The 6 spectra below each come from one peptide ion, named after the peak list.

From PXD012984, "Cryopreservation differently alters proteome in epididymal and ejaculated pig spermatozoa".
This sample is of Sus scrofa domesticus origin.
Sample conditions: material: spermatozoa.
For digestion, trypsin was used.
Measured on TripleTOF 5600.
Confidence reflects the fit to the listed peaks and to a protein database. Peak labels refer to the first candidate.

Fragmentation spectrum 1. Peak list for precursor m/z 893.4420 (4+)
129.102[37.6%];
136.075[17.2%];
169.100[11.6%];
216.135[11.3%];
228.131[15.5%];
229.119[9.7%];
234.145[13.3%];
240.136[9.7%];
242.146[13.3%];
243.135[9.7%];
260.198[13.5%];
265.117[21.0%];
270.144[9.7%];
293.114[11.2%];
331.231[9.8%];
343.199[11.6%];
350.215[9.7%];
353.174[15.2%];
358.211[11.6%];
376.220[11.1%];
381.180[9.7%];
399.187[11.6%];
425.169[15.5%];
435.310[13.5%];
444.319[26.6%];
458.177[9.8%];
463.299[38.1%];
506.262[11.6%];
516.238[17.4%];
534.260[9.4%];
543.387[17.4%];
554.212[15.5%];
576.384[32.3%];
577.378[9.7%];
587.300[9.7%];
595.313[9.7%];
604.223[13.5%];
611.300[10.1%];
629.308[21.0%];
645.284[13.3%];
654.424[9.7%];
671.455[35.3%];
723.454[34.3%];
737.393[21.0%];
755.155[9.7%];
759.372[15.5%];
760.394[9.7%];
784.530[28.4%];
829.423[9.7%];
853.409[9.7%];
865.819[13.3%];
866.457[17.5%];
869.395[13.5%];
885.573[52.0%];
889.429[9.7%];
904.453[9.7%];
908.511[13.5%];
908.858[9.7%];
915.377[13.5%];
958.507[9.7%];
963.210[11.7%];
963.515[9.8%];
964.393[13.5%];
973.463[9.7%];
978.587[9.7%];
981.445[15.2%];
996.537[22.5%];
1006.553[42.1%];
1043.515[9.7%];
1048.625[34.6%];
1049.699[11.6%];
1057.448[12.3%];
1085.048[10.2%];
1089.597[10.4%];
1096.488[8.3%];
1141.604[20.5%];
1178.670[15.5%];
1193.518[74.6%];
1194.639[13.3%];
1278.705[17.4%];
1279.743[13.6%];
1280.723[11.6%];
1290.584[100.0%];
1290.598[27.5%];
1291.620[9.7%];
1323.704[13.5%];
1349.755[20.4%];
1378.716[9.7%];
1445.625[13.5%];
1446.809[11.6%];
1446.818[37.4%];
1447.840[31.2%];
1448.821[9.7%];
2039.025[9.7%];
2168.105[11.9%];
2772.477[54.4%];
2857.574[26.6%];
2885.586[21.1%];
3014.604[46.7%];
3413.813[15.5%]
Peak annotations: y1-H2O (129.102); y2-H2O (216.135); y2 (234.145); y4-H2O (358.211); y4 (376.220); internal-PPDD (425.169); a4 (435.310); b4 (463.299); internal-PPDDE (554.212); b5 (576.384); internal-PDDEF (604.223); b6 (723.454); y7 (737.393); b9 (978.587); y9 (981.445); y10 (1096.488); y11 (1193.518); b11 (1194.639); y12 (1290.584); b12 (1323.704); b18 (2039.025); b19 (2168.105)
Candidate peptides:
1) LLVHIFPSADTESELKEEEIPPDDEFVDAASK (fairly confident)

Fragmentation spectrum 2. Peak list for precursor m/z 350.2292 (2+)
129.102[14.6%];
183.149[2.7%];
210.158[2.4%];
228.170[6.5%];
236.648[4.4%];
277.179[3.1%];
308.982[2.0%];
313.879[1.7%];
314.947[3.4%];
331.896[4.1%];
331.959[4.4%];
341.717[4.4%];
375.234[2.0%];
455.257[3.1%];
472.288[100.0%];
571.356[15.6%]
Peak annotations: y1-H2O (129.102); b6²⁺ (277.179); prec-NH3²⁺ (341.717); y6 (571.356)
Candidate peptides:
1) KAKPAGK (fairly confident)

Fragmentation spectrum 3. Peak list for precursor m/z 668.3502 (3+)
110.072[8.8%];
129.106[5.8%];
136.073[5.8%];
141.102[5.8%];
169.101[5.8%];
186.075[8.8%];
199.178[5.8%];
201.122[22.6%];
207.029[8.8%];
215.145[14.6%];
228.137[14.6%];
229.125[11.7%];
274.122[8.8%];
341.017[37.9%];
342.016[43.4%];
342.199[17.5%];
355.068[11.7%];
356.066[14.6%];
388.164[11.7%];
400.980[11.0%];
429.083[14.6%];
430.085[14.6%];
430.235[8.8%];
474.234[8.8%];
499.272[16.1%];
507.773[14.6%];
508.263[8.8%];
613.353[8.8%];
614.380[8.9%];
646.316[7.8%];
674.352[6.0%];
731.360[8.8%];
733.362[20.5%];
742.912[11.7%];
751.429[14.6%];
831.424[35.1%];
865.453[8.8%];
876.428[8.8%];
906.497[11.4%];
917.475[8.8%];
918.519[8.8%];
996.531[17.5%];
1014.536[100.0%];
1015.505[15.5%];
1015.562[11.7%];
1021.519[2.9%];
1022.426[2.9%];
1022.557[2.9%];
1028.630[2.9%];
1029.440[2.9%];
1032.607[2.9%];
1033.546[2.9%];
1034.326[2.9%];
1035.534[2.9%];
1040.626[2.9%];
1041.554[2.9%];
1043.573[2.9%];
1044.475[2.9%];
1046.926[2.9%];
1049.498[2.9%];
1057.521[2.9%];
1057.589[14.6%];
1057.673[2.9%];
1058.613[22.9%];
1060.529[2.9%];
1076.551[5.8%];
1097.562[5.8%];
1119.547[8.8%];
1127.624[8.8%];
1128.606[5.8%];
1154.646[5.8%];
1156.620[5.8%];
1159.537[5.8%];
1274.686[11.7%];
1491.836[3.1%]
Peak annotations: H immonium (110.072); a2 (201.122); b3 (342.199); internal-C(+57.02)QV (388.164); y9²⁺ (507.773); y6 (733.362); y14²⁺ (831.424); b7 (876.428); y8 (917.475); y9-H2O (996.531); y9 (1014.536); y10 (1127.624); y11 (1274.686)
Candidate peptides:
1) DIIC(+57.02)QVFLPALSFSQHK (fairly confident)

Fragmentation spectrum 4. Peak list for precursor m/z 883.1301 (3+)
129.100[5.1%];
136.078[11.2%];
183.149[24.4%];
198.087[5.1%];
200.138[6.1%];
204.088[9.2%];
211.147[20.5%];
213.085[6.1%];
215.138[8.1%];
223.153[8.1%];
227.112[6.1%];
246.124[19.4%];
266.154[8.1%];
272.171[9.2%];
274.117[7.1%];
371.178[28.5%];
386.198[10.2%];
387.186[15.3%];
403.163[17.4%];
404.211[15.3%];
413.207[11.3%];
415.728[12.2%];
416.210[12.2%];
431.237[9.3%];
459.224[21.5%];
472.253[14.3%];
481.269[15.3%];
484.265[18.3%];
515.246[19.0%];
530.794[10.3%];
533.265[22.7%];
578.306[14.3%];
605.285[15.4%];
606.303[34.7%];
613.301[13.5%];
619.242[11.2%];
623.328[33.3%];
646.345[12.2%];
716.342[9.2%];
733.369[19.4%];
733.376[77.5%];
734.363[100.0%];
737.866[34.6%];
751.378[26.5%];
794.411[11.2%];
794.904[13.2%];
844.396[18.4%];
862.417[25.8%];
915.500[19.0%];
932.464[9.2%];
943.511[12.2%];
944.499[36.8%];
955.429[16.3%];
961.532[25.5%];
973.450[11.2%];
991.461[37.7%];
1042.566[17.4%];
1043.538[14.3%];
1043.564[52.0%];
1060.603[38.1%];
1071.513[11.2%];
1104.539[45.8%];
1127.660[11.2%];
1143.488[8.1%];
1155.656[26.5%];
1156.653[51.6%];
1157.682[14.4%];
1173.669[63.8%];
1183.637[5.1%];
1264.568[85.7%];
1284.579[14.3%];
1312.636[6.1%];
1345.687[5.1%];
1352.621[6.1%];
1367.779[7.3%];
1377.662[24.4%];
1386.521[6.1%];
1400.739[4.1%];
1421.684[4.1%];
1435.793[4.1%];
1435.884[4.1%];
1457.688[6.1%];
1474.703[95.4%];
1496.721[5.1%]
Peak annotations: internal-PL-CO (183.149); internal-PL (211.147); internal-PIC(+57.02) (371.178); y3-H2O (386.198); y3-NH3 (387.186); internal-C(+57.02)LE (403.163); y3 (404.211); b7-NH3²⁺ (416.210); b8-H2O²⁺ (472.253); b8²⁺ (481.269); y4-H2O (515.246); b9²⁺ (530.794); y4 (533.265); b5-NH3 (606.303); internal-PIC(+57.02)LE (613.301); b5 (623.328); y5 (646.345); y6-NH3 (716.342); y6 (733.376); b6-NH3 (734.363); y12²⁺ (737.866); b6 (751.378); y13²⁺ (794.411); y7-H2O (844.396); y7 (862.417); b8-H2O (943.511); b8-NH3 (944.499); b8 (961.532); y8-H2O (973.450); y8 (991.461); b9-H2O (1042.566); b9-NH3 (1043.564); b9 (1060.603); y9 (1104.539); b10-H2O (1155.656); b10-NH3 (1156.653); b10 (1173.669); y10 (1264.568); y11 (1377.662); y12-NH3 (1457.688); y12 (1474.703)
Candidate peptides:
1) QPLHFQPLVLPIC(+57.02)LEESLEQEK (confident)

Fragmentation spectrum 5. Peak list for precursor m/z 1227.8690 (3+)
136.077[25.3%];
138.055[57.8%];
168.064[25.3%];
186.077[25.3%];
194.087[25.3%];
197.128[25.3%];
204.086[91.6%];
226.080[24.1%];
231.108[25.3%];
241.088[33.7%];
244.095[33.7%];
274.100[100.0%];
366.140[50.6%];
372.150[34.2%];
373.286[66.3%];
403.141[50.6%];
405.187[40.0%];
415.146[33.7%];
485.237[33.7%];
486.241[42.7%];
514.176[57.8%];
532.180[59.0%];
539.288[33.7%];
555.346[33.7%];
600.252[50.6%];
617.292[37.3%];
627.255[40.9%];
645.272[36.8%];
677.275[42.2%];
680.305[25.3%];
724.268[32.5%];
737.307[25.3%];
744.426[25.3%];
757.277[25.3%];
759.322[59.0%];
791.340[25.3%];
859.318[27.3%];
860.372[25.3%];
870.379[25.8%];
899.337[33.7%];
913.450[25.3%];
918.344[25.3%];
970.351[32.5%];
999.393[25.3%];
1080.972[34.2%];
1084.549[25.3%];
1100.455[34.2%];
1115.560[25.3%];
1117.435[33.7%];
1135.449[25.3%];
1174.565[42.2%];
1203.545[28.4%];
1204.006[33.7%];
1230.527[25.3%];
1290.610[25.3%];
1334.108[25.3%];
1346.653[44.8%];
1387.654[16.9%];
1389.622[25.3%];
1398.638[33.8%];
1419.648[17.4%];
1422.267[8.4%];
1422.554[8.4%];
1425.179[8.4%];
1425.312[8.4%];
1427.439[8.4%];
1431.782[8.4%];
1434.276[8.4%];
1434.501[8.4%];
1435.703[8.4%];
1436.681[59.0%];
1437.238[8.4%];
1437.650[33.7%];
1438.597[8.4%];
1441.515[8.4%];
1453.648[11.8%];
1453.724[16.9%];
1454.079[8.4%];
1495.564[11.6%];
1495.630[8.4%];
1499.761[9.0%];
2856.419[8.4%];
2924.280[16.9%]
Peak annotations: b3 (274.100); internal-NQE (372.150); y3 (373.286); b4 (403.141); internal-ELNQ (485.237); b5-H2O (514.176); b5 (532.180); b6-H2O (627.255); b6 (645.272); y6 (744.426); b7 (759.322); b9-NH3 (999.393); y18²⁺ (1080.972); y9 (1174.565); y23-NH3²⁺ (1389.622); y11-NH3 (1419.648); y11 (1436.681); y24-NH3²⁺ (1453.648)
Candidate peptides:
1) TGDEELNQEFINMNESDAHAFDDEWQNEILK (fairly confident)

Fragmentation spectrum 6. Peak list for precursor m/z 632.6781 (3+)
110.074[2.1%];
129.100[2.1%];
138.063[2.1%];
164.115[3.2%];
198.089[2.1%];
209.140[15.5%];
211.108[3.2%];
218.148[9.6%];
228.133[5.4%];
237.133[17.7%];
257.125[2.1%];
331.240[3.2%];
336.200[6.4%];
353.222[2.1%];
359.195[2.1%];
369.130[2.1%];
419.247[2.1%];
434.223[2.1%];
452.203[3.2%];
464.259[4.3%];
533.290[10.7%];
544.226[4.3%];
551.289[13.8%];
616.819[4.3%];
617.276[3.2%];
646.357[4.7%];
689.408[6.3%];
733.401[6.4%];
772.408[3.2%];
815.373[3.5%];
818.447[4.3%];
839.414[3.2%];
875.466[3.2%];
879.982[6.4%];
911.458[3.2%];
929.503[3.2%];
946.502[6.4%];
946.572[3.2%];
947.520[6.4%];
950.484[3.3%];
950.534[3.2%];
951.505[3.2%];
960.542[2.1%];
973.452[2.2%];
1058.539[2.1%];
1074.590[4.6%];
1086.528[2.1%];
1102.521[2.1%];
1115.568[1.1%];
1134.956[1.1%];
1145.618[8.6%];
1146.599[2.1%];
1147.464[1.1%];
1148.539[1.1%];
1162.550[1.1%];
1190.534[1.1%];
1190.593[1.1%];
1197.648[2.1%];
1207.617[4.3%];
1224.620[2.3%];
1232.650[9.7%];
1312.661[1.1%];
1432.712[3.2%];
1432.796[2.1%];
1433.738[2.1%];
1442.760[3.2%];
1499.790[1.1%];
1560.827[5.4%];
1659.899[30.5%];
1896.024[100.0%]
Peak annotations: H immonium (110.074); y1-H2O (129.100); a2 (209.140); y2 (218.148); internal-VQ (228.133); b2 (237.133); internal-QQ (257.125); y3 (331.240); b3 (336.200); b4 (464.259); b5-H2O (533.290); b5 (551.289); y11²⁺ (616.819); b6-H2O (646.357); y6 (689.408); b7-H2O (733.401); y14-NH3²⁺ (772.408); y7 (818.447); b16²⁺ (875.466); y16²⁺ (879.982); y8-NH3 (929.503); y8 (946.502); y9 (1074.590); y10 (1145.618); b11-NH3 (1190.593); b11 (1207.617); y11 (1232.650); y14 (1560.827); y15 (1659.899)
Candidate peptides:
1) HVVQSISAQQEKETIAK (confident)